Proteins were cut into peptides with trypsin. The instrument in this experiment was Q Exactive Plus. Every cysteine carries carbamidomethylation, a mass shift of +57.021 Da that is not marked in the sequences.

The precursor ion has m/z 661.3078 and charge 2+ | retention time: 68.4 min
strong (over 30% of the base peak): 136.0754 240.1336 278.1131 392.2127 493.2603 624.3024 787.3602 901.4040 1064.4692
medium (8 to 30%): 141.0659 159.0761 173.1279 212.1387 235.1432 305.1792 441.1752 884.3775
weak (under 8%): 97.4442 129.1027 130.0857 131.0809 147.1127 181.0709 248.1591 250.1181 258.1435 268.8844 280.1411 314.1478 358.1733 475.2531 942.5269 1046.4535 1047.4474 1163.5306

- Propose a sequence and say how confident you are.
  GTVYNYMTSGTK, 99%

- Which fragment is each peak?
  129.1027 is y1-H2O; 130.0857 is y1-NH3; 131.0809 is a2; 136.0754 is Imm-Y; 141.0659 is b2-H2O; 147.1127 is y1; 159.0761 is b2; 240.1336 is b3-H2O; 248.1591 is y2; 250.1181 is int YN-CO; 258.1435 is b3; 278.1131 is int YN; 305.1792 is y3; 392.2127 is y4; 441.1752 is int YNY; 475.2531 is y5-H2O; 493.2603 is y5; 624.3024 is y6; 787.3602 is y7; 884.3775 is y8-NH3; 901.4040 is y8; 1046.4535 is y9-H2O; 1047.4474 is y9-NH3; 1064.4692 is y9; 1163.5306 is y10

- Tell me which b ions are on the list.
  b2 and b3.

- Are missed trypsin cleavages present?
  None.

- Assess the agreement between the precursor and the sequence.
  The theoretical m/z is 661.3083, which gives an error of -0.7 ppm.